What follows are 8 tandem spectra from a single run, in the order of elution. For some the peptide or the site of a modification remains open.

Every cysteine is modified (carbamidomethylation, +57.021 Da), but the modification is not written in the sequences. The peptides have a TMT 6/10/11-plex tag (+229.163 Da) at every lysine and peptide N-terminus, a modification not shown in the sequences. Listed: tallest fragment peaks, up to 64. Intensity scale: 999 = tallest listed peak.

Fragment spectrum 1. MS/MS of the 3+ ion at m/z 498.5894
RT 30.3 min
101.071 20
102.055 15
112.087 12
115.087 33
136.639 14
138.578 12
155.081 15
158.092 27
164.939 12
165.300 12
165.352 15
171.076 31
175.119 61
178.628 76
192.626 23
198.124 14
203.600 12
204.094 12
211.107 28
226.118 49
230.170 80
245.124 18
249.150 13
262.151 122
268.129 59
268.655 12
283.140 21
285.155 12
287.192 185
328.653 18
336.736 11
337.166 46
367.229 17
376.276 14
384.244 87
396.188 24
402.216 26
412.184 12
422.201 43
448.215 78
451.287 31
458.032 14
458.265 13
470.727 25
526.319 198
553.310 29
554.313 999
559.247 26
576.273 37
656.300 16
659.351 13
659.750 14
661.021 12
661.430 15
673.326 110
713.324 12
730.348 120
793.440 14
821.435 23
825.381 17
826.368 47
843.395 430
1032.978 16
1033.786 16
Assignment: GPP(ox)GPP(ox)GPQGESR (75%)
Peak labels:
101.071 20 [imm(Q)]
102.055 15 [imm(E)]
112.087 12 [imm(R-17)]
115.087 33 [unknown]
136.639 14 [unknown]
138.578 12 [unknown]
155.081 15 [internal-GP]
158.092 27 [y1-17]
164.939 12 [unknown]
165.300 12 [unknown]
165.352 15 [unknown]
171.076 31 [internal-P(ox)G]
175.119 61 [y1]
178.628 76 [unknown]
192.626 23 [unknown]
198.124 14 [internal-PQ-28]
203.600 12 [unknown]
204.094 12 [unknown]
211.107 28 [internal-PP(ox)]
226.118 49 [internal-PQ]
230.170 80 [intact tag]
245.124 18 [y2-17]
249.150 13 [unknown]
262.151 122 [y2]
268.129 59 [internal-PP(ox)G]
268.655 12 [unknown]
283.140 21 [internal-GPQ]
285.155 12 [unknown]
287.192 185 [b1]
328.653 18 [y6-17(2+)]
336.736 11 [unknown]
337.166 46 [y6(2+)]
367.229 17 [unknown]
376.276 14 [unknown]
384.244 87 [b2]
396.188 24 [internal-P(ox)GPQ]
402.216 26 [unknown]
412.184 12 [internal-PQGE]
422.201 43 [y8(2+)]
448.215 78 [y4]
451.287 31 [unknown]
458.032 14 [unknown]
458.265 13 [unknown]
470.727 25 [y9(2+)]
526.319 198 [a4]
553.310 29 [unknown]
554.313 999 [b4]
559.247 26 [y5-17]
576.273 37 [y5]
656.300 16 [y6-17]
659.351 13 [unknown]
659.750 14 [unknown]
661.021 12 [unknown]
661.430 15 [unknown]
673.326 110 [y6]
713.324 12 [y7-17]
730.348 120 [y7]
793.440 14 [a7]
821.435 23 [b7]
825.381 17 [y8-18]
826.368 47 [y8-17]
843.395 430 [y8]
1032.978 16 [unknown]
1033.786 16 [unknown]

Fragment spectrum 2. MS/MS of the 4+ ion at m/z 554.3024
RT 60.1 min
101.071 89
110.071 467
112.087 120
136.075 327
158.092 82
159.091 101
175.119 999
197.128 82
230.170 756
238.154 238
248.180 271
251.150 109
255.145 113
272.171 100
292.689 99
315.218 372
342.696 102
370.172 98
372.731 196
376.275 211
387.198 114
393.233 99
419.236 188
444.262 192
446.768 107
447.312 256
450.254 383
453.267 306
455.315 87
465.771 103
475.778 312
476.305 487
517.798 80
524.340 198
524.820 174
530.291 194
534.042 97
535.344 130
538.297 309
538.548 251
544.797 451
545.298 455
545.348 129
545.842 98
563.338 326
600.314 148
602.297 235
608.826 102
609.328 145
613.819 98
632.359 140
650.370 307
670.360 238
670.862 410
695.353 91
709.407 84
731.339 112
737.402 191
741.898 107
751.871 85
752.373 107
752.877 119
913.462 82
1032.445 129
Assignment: YGISSM(ox)IQSQEKPDR picked at isotope +1 (90%)
Molecular formula: C89[13C]8H159N23[15N]2O31S
Theoretical neutral mass: 2212.1564 Da
Peak labels:
101.071 89 [imm(Q)]
110.071 467 [unknown]
112.087 120 [imm(R-17)]
136.075 327 [imm(Y)]
158.092 82 [y1-17]
159.091 101 [unknown]
175.119 999 [y1]
197.128 82 [unknown]
230.170 756 [intact tag]
238.154 238 [unknown]
248.180 271 [unknown]
251.150 109 [unknown]
255.145 113 [unknown]
272.171 100 [unknown]
292.689 99 [unknown]
315.218 372 [unknown]
342.696 102 [unknown]
370.172 98 [y3-17]
372.731 196 [y4(2+)]
376.275 211 [unknown]
387.198 114 [y3]
393.233 99 [b1]
419.236 188 [unknown]
444.262 192 [unknown]
446.768 107 [unknown]
447.312 256 [unknown]
450.254 383 [b2]
453.267 306 [unknown]
455.315 87 [unknown]
465.771 103 [unknown]
475.778 312 [unknown]
476.305 487 [unknown]
517.798 80 [unknown]
524.340 198 [unknown]
524.820 174 [unknown]
530.291 194 [unknown]
534.042 97 [unknown]
535.344 130 [a3]
538.297 309 [unknown]
538.548 251 [unknown]
544.797 451 [y7(2+)]
545.298 455 [y7(2+) iso1]
545.348 129 [unknown]
545.842 98 [unknown]
563.338 326 [b3]
600.314 148 [y8-17(2+)]
602.297 235 [unknown]
608.826 102 [y8(2+)]
609.328 145 [y8(2+) iso1]
613.819 98 [unknown]
632.359 140 [b4-18]
650.370 307 [b4]
670.360 238 [unknown]
670.862 410 [unknown]
695.353 91 [unknown]
709.407 84 [a5]
731.339 112 [unknown]
737.402 191 [b5]
741.898 107 [unknown]
751.871 85 [unknown]
752.373 107 [unknown]
752.877 119 [unknown]
913.462 82 [unknown]
1032.445 129 [unknown]

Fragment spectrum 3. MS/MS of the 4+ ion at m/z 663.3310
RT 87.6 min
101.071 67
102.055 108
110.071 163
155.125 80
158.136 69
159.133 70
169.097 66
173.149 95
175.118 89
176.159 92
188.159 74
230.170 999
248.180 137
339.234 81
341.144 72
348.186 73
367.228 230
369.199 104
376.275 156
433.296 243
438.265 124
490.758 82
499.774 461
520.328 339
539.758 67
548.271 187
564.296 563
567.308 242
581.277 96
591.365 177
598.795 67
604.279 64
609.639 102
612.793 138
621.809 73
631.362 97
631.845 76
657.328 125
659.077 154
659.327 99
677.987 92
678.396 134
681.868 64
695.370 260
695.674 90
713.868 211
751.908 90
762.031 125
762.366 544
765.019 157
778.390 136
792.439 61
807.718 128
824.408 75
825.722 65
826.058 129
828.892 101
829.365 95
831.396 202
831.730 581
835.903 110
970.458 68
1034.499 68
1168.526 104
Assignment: HAEQERDELADEIANSASGK with a sodium ion in place of a proton (+21.982 Da); the site is not settled (90%)
Peak labels:
101.071 67 [imm(Q)]
102.055 108 [imm(E)]
110.071 163 [imm(H)]
155.125 80 [unknown]
158.136 69 [unknown]
159.133 70 [unknown]
169.097 66 [unknown]
173.149 95 [unknown]
175.118 89 [unknown]
176.159 92 [unknown]
188.159 74 [unknown]
230.170 999 [intact tag]
248.180 137 [unknown]
339.234 81 [a1]
341.144 72 [unknown]
348.186 73 [b4(2+)]
367.228 230 [b1]
369.199 104 [unknown]
376.275 156 [y1]
433.296 243 [y2]
438.265 124 [b2]
490.758 82 [b6(2+)]
499.774 461 [unknown]
520.328 339 [y3]
539.758 67 [b7-17(2+)]
548.271 187 [b7(2+)]
564.296 563 [y9(2+)]
567.308 242 [b3]
581.277 96 [unknown]
591.365 177 [y4]
598.795 67 [unknown]
604.279 64 [b8-17(2+)]
609.639 102 [y15(3+)]
612.793 138 [b8(2+)]
621.809 73 [y10(2+)]
631.362 97 [unknown]
631.845 76 [unknown]
657.328 125 [y11(2+)]
659.077 154 [precursor-17(4+)]
659.327 99 [precursor-17(4+) iso1]
677.987 92 [unknown]
678.396 134 [y5]
681.868 64 [unknown]
695.370 260 [b4]
695.674 90 [unknown]
713.868 211 [y12(2+)]
751.908 90 [unknown]
762.031 125 [y19(3+)]
762.366 544 [b11(2+)]
765.019 157 [unknown]
778.390 136 [y13(2+)]
792.439 61 [y6]
807.718 128 [unknown]
824.408 75 [b5]
825.722 65 [unknown]
826.058 129 [unknown]
828.892 101 [unknown]
829.365 95 [b12-17(2+)]
831.396 202 [unknown]
831.730 581 [unknown]
835.903 110 [y14(2+)]
970.458 68 [unknown]
1034.499 68 [unknown]
1168.526 104 [unknown]

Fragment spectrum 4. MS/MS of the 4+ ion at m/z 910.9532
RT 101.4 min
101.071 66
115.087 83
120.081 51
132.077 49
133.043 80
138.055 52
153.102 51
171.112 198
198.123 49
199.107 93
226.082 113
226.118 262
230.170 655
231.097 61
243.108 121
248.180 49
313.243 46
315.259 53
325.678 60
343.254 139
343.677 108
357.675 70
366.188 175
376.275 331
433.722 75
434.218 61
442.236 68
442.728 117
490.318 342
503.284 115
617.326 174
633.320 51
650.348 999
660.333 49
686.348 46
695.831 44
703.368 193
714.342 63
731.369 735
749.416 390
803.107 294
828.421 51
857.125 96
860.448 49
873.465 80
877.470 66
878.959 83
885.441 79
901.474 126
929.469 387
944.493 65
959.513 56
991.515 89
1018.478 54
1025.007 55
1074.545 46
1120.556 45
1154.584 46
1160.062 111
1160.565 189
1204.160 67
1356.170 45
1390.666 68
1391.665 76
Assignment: LCNNPTPQFGGKDCVGDVTENQVCNK picked at isotope +2 (99%)
Molecular formula: C144[13C]12H251N40[15N]3O50S3
Theoretical neutral mass: 3637.7896 Da
Peak labels:
101.071 66 [imm(Q)]
115.087 83 [unknown]
120.081 51 [imm(F)]
132.077 49 [unknown]
133.043 80 [imm(C(cam))]
138.055 52 [unknown]
153.102 51 [unknown]
171.112 198 [internal-PT-28]
198.123 49 [internal-PQ-28]
199.107 93 [internal-PT]
226.082 113 [unknown]
226.118 262 [internal-PQ]
230.170 655 [intact tag]
231.097 61 [internal-TE]
243.108 121 [internal-NQ]
248.180 49 [unknown]
313.243 46 [unknown]
315.259 53 [a1]
325.678 60 [y3(2+)]
343.254 139 [b1]
343.677 108 [unknown]
357.675 70 [unknown]
366.188 175 [unknown]
376.275 331 [y1]
433.722 75 [unknown]
434.218 61 [unknown]
442.236 68 [unknown]
442.728 117 [unknown]
490.318 342 [y2]
503.284 115 [b2]
617.326 174 [b3]
633.320 51 [y3-17]
650.348 999 [y3]
660.333 49 [unknown]
686.348 46 [unknown]
695.831 44 [unknown]
703.368 193 [unknown]
714.342 63 [b4-17]
731.369 735 [b4]
749.416 390 [y4]
803.107 294 [unknown]
828.421 51 [b5]
857.125 96 [unknown]
860.448 49 [y5-17]
873.465 80 [unknown]
877.470 66 [y5]
878.959 83 [unknown]
885.441 79 [unknown]
901.474 126 [a6]
929.469 387 [b6]
944.493 65 [b13(2+)]
959.513 56 [unknown]
991.515 89 [y6]
1018.478 54 [unknown]
1025.007 55 [unknown]
1074.545 46 [unknown]
1120.556 45 [y7]
1154.584 46 [b8]
1160.062 111 [b17(2+)]
1160.565 189 [y17-18(2+)]
1204.160 67 [unknown]
1356.170 45 [unknown]
1390.666 68 [unknown]
1391.665 76 [unknown]

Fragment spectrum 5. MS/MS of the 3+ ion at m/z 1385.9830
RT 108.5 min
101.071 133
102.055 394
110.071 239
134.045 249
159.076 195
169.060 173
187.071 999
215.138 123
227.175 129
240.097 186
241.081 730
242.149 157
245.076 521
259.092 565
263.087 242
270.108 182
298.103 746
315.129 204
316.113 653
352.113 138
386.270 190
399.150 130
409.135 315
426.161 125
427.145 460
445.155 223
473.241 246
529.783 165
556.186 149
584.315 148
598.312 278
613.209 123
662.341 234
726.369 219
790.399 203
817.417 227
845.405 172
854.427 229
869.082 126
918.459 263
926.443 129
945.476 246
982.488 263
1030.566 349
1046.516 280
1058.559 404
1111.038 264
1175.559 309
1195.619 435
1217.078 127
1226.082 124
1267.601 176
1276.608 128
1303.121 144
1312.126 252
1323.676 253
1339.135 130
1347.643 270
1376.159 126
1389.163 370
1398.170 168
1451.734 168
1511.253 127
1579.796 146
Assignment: RAACEQLHQQQQQQQEETTAATLLLQGEEEGEED picked at isotope +1 (98%)
Molecular formula: C166[13C]4H273N50[15N]O68S
Theoretical neutral mass: 4153.9297 Da
Peak labels:
101.071 133 [imm(Q)]
102.055 394 [imm(E)]
110.071 239 [imm(H)]
134.045 249 [y1]
159.076 195 [internal-GE-28]
169.060 173 [internal-GE-18]
187.071 999 [internal-GE]
215.138 123 [internal-TL]
227.175 129 [internal-LL]
240.097 186 [unknown]
241.081 730 [internal-EE-18]
242.149 157 [internal-QL]
245.076 521 [y2-18]
259.092 565 [internal-EE]
263.087 242 [y2]
270.108 182 [unknown]
298.103 746 [internal-GEE-18]
315.129 204 [internal-QGE]
316.113 653 [internal-GEE]
352.113 138 [unknown]
386.270 190 [b1]
399.150 130 [unknown]
409.135 315 [unknown]
426.161 125 [unknown]
427.145 460 [unknown]
445.155 223 [internal-GEEE]
473.241 246 [b6(2+)]
529.783 165 [b7(2+)]
556.186 149 [unknown]
584.315 148 [unknown]
598.312 278 [b8(2+)]
613.209 123 [unknown]
662.341 234 [b9(2+)]
726.369 219 [b10(2+)]
790.399 203 [b11(2+)]
817.417 227 [b5]
845.405 172 [unknown]
854.427 229 [b12(2+)]
869.082 126 [unknown]
918.459 263 [b13(2+)]
926.443 129 [unknown]
945.476 246 [b6]
982.488 263 [b14(2+)]
1030.566 349 [a7]
1046.516 280 [b15(2+)]
1058.559 404 [b7]
1111.038 264 [b16(2+)]
1175.559 309 [b17(2+)]
1195.619 435 [b8]
1217.078 127 [b18-18(2+)]
1226.082 124 [b18(2+)]
1267.601 176 [b19-18(2+)]
1276.608 128 [b19(2+)]
1303.121 144 [b20-18(2+)]
1312.126 252 [b20(2+)]
1323.676 253 [b9]
1339.135 130 [b21-17(2+)]
1347.643 270 [b21(2+)]
1376.159 126 [unknown]
1389.163 370 [b22-18(2+)]
1398.170 168 [b22(2+)]
1451.734 168 [b10]
1511.253 127 [b24(2+)]
1579.796 146 [b11]

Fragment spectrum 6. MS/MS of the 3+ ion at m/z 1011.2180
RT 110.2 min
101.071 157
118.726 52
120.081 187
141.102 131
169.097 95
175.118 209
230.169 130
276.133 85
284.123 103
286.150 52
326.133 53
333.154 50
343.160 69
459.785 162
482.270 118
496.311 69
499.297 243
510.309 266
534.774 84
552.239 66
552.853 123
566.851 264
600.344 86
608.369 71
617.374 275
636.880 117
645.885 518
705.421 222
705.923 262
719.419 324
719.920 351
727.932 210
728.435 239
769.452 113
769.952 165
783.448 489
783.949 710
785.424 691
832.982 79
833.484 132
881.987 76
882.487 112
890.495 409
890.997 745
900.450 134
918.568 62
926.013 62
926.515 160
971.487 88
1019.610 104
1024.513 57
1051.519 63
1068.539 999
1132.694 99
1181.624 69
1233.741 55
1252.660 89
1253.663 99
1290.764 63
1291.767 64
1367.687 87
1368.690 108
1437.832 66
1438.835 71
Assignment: TKTETITGFQVDAIPAN(deam)GQTPVQR (99%)
Molecular formula: C127[13C]8H221N33[15N]2O43
Theoretical neutral mass: 3030.6392 Da
Peak labels:
101.071 157 [imm(Q)]
118.726 52 [unknown]
120.081 187 [imm(F)]
141.102 131 [internal-PA-28]
169.097 95 [internal-PA]
175.118 209 [y1]
230.169 130 [intact tag]
276.133 85 [internal-FQ]
284.123 103 [internal-PAN(deam)]
286.150 52 [y2-17]
326.133 53 [unknown]
333.154 50 [internal-GFQ]
343.160 69 [internal-QVD]
459.785 162 [b4(2+)]
482.270 118 [y4-17]
496.311 69 [unknown]
499.297 243 [y4]
510.309 266 [b5(2+)]
534.774 84 [y10(2+)]
552.239 66 [unknown]
552.853 123 [unknown]
566.851 264 [b6(2+)]
600.344 86 [y5]
608.369 71 [b7-18(2+)]
617.374 275 [b7(2+)]
636.880 117 [b8-18(2+)]
645.885 518 [b8(2+)]
705.421 222 [unknown]
705.923 262 [unknown]
719.419 324 [b9(2+)]
719.920 351 [b9(2+) iso1]
727.932 210 [unknown]
728.435 239 [unknown]
769.452 113 [unknown]
769.952 165 [unknown]
783.448 489 [b10(2+)]
783.949 710 [b10(2+) iso1]
785.424 691 [y7]
832.982 79 [b11(2+)]
833.484 132 [b11(2+) iso1]
881.987 76 [b12-17(2+)]
882.487 112 [b12-17(2+) iso1]
890.495 409 [b12(2+)]
890.997 745 [b12(2+) iso1]
900.450 134 [y8]
918.568 62 [b4]
926.013 62 [b13(2+)]
926.515 160 [unknown]
971.487 88 [y9]
1019.610 104 [b5]
1024.513 57 [unknown]
1051.519 63 [y10-17]
1068.539 999 [y10]
1132.694 99 [b6]
1181.624 69 [y11]
1233.741 55 [b7]
1252.660 89 [y12]
1253.663 99 [y12 iso1]
1290.764 63 [b8]
1291.767 64 [b8 iso1]
1367.687 87 [y13]
1368.690 108 [y13 iso1]
1437.832 66 [b9]
1438.835 71 [b9 iso1]

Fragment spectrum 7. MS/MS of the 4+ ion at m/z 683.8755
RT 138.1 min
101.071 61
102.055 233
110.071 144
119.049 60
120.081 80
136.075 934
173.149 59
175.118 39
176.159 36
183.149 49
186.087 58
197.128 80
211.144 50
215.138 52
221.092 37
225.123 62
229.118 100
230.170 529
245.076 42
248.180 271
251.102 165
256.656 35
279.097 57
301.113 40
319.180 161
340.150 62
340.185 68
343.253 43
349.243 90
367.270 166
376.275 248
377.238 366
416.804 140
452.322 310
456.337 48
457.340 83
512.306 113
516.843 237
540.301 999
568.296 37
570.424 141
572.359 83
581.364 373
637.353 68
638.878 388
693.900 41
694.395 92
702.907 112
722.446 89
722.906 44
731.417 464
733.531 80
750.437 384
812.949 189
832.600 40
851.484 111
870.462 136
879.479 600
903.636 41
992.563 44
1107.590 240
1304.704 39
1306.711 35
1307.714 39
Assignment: FYPLEIDYGQDEEAVKK picked at isotope +1 (99%)
Molecular formula: C118[13C]12H198N23[15N]3O37
Theoretical neutral mass: 2730.4725 Da
Peak labels:
101.071 61 [imm(Q)]
102.055 233 [imm(E)]
110.071 144 [unknown]
119.049 60 [unknown]
120.081 80 [imm(F)]
136.075 934 [imm(Y)]
173.149 59 [unknown]
175.118 39 [unknown]
176.159 36 [unknown]
183.149 49 [internal-PL-28]
186.087 58 [internal-GQ]
197.128 80 [unknown]
211.144 50 [internal-PL]
215.138 52 [unknown]
221.092 37 [internal-YG]
225.123 62 [unknown]
229.118 100 [internal-ID]
230.170 529 [intact tag]
245.076 42 [internal-DE]
248.180 271 [unknown]
251.102 165 [internal-DY-28]
256.656 35 [unknown]
279.097 57 [internal-DY]
301.113 40 [internal-GQD]
319.180 161 [unknown]
340.150 62 [unknown]
340.185 68 [internal-PLE]
343.253 43 [unknown]
349.243 90 [a1]
367.270 166 [y2(2+)]
376.275 248 [y1]
377.238 366 [b1]
416.804 140 [y3(2+)]
452.322 310 [y4(2+)]
456.337 48 [unknown]
457.340 83 [unknown]
512.306 113 [a2]
516.843 237 [y5(2+)]
540.301 999 [b2]
568.296 37 [internal-PLEID]
570.424 141 [unknown]
572.359 83 [y6-18(2+)]
581.364 373 [y6(2+)]
637.353 68 [b3]
638.878 388 [y7(2+)]
693.900 41 [y8-18(2+)]
694.395 92 [y8-17(2+)]
702.907 112 [y8(2+)]
722.446 89 [a4]
722.906 44 [y9-17(2+)]
731.417 464 [y9(2+)]
733.531 80 [y2]
750.437 384 [b4]
812.949 189 [y10(2+)]
832.600 40 [y3]
851.484 111 [a5]
870.462 136 [y11(2+)]
879.479 600 [b5]
903.636 41 [y4]
992.563 44 [b6]
1107.590 240 [b7]
1304.704 39 [unknown]
1306.711 35 [unknown]
1307.714 39 [unknown]

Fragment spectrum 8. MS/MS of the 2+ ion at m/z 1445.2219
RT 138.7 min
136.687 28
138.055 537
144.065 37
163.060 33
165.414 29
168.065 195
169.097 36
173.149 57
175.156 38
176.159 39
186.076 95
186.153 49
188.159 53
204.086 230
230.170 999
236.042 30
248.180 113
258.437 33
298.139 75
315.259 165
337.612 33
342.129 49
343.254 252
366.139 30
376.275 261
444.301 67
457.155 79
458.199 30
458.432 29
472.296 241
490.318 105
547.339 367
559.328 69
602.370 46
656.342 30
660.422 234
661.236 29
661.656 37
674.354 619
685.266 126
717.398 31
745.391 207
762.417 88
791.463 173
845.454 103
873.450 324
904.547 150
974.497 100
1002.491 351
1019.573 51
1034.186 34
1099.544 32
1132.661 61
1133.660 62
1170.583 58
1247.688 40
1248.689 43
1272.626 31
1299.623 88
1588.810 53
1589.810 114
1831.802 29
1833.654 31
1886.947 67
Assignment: IESDAQEPAEPEDDLDIMLGNK picked at isotope +2 (99%)
Molecular formula: C117[13C]8H201N27[15N]2O46S
Theoretical neutral mass: 2886.4210 Da
Peak labels:
136.687 28 [unknown]
138.055 537 [unknown]
144.065 37 [unknown]
163.060 33 [unknown]
165.414 29 [unknown]
168.065 195 [unknown]
169.097 36 [internal-PA]
173.149 57 [unknown]
175.156 38 [unknown]
176.159 39 [unknown]
186.076 95 [unknown]
186.153 49 [unknown]
188.159 53 [unknown]
204.086 230 [unknown]
230.170 999 [intact tag]
236.042 30 [unknown]
248.180 113 [unknown]
258.437 33 [unknown]
298.139 75 [internal-EPA]
315.259 165 [a1]
337.612 33 [unknown]
342.129 49 [internal-PED]
343.254 252 [b1]
366.139 30 [unknown]
376.275 261 [y1]
444.301 67 [a2]
457.155 79 [internal-PEDD]
458.199 30 [unknown]
458.432 29 [unknown]
472.296 241 [b2]
490.318 105 [y2]
547.339 367 [y3]
559.328 69 [b3]
602.370 46 [unknown]
656.342 30 [b4-18]
660.422 234 [y4]
661.236 29 [unknown]
661.656 37 [unknown]
674.354 619 [b4]
685.266 126 [internal-PEDDLD]
717.398 31 [a5]
745.391 207 [b5]
762.417 88 [unknown]
791.463 173 [y5]
845.454 103 [a6]
873.450 324 [b6]
904.547 150 [y6]
974.497 100 [a7]
1002.491 351 [b7]
1019.573 51 [y7]
1034.186 34 [unknown]
1099.544 32 [b8]
1132.661 61 [y8]
1133.660 62 [y8 iso1]
1170.583 58 [b9]
1247.688 40 [y9]
1248.689 43 [y9 iso1]
1272.626 31 [unknown]
1299.623 88 [b10]
1588.810 53 [y12]
1589.810 114 [y12 iso1]
1831.802 29 [unknown]
1833.654 31 [unknown]
1886.947 67 [unknown]

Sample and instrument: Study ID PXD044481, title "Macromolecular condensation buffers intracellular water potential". Sample species: Mus musculus. Primary mouse lung fibroblasts were adapted for two weeks to different temperatures and medium osmolarities to study proteome and phosphoproteome adaptation to changes in water potential. Ten samples (five conditions in duplicate) were TMT-labelled, pooled and fractionated. Sample details: material: primary lung fibroblasts; tmt channels: control, hypoosmotic, hyperosmotic, low temperature, high temperature (duplicates) mixed in one run. Protein digestion was performed with trypsin. Acquisition details: instrument Q Exactive, fragmentation HCD.